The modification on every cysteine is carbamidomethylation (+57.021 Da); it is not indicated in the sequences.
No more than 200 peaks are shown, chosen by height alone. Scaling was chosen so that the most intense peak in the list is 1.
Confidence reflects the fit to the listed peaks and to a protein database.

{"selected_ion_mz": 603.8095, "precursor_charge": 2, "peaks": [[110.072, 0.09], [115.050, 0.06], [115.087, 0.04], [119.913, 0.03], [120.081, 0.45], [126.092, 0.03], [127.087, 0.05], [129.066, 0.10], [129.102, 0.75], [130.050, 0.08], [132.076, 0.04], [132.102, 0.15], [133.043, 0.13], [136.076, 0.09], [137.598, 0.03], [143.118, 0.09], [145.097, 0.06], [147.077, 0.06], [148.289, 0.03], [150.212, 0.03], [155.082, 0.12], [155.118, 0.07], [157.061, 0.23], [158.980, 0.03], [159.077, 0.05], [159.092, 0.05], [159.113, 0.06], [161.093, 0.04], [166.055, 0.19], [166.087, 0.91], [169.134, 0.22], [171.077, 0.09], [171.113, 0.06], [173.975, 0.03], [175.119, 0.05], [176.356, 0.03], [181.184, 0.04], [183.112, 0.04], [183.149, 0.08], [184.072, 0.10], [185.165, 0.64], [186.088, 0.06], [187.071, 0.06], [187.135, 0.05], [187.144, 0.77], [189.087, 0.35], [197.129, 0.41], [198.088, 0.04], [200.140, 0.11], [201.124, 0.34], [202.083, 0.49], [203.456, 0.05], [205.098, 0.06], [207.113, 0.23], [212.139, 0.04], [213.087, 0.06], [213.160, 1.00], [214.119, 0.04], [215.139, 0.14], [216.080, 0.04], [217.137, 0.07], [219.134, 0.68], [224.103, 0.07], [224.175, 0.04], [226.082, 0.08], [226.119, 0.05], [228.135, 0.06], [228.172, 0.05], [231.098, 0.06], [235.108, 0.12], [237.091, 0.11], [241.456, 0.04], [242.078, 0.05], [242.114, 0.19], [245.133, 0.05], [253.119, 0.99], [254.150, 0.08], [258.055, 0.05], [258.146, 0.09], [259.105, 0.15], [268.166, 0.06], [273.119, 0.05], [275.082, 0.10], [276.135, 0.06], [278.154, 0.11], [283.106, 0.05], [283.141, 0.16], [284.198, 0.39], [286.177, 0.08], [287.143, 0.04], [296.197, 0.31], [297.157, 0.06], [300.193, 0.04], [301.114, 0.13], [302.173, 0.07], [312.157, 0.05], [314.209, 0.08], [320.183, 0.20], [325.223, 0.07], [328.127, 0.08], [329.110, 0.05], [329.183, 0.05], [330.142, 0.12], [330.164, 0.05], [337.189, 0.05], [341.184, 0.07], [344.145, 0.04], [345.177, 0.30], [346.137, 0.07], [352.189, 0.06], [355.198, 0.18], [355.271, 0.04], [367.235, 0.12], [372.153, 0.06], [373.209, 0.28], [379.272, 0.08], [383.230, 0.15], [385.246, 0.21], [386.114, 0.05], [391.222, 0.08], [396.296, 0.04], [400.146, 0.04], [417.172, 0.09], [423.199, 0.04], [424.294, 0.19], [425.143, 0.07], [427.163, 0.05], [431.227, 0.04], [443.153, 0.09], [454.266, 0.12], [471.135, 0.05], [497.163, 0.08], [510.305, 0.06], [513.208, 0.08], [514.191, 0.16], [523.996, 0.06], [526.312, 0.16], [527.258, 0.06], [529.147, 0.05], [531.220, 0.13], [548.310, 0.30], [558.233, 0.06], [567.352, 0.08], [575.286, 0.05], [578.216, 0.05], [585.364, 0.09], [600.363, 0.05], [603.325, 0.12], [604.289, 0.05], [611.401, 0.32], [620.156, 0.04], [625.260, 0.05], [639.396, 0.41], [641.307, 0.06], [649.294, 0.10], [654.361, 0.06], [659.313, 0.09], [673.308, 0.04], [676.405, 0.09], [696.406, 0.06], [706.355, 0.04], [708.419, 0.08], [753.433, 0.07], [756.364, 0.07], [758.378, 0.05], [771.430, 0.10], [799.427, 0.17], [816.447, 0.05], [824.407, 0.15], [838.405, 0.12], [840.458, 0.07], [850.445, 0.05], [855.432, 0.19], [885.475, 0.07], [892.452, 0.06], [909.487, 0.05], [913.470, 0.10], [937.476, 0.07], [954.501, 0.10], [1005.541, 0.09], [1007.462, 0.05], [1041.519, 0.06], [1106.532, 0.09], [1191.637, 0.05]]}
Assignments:
- y1 +F, 166.087
- y2 +S, 253.119
- y3 +V, 352.189
- y5 +PV, 548.310
- y6 +K, 676.405
- y10, 1005.541
- b2 +NS, 202.083
- b3 +G, 259.105
- b4 +S, 346.137
- b6 +NA, 531.220
- b7 +K, 659.313
- b8 +P, 756.364
- b9 +V, 855.432
- b10 +V, 954.501
- y2-H2O, 235.108
- b2-H2O, 184.072
- b3-NH3, 242.078
- b4-H2O, 328.127
- b4-NH3, 329.110
- b5-NH3, 443.153
- b6-H2O, 513.208
- b6-NH3, 514.191
- b7-H2O, 641.307
- b9-NH3, 838.405
- b10-NH3, 937.476
- internal-VVS-H2O, 268.166
- internal-SNA, 273.119
- internal-VVS, 286.177
- internal-PVV, 296.197
- internal-KPV, 325.223
- internal-GSNA, 330.142
- internal-PVVS, 383.230
- internal-KPVV, 424.294
- immonium F, 120.081
Shortlist: {"NSGSNAKPVVSF": "near certain, 99%"}
Modifications: none
Precursor error: +0.3 ppm
Explained intensity: 27%
Protein's organism: Caenorhabditis elegans
Observed mass: 1205.604 Da
Termini: one end was not made by the enzyme
Residues whose order the peaks leave open: N1-S2, N5-A6

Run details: Taxonomy: Caenorhabditis elegans. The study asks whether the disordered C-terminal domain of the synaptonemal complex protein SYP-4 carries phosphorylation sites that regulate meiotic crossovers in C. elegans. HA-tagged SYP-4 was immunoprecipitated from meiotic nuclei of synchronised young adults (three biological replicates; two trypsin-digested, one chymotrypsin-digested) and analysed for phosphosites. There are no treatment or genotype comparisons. The proteins had been digested by chymotrypsin.